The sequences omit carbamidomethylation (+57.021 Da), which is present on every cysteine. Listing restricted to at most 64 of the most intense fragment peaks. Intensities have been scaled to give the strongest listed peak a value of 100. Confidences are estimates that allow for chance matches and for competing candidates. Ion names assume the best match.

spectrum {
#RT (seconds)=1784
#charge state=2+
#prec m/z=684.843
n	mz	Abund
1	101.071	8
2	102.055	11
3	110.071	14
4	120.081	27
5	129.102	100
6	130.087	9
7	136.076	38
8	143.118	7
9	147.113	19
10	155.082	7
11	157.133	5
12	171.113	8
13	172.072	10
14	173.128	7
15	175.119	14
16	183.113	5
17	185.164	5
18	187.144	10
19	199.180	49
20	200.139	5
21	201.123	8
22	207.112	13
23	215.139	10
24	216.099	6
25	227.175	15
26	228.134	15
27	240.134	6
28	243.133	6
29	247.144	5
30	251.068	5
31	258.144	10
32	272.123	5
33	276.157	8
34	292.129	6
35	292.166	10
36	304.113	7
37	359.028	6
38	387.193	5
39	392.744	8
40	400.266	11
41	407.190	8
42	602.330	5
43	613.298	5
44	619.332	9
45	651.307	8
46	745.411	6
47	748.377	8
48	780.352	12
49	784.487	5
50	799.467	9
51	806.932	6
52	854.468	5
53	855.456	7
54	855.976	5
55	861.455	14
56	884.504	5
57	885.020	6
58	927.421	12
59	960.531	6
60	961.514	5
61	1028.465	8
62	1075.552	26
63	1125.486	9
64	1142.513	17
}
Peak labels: 102.055 = Imm-E; 120.081 = Imm-F; 129.102 = y1-H2O; 130.087 = y1-NH3; 147.113 = y1; 199.180 = a2; 227.175 = b2; 258.144 = y2-H2O; 276.157 = y2; 651.307 = y5; 780.352 = y6; 927.421 = y7; 1028.465 = y8; 1125.486 = y9-NH3; 1142.513 = y9
Interpretation: LINTFENNFEK
Certainty: 99%
Molecular formula: C62H93N15O20
Calculated monoisotopic mass: 1367.6721 Da
Intensity explained: 43%
Observed mass: 1367.671 Da

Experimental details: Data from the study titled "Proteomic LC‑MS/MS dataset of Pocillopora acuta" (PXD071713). Species: Pocillopora acuta. Sample details: material: whole larvae (pool of 10); time: planula larva. Proteins were proteolysed with trypsin. Which instrument and fragmentation? Q Exactive HF and HCD.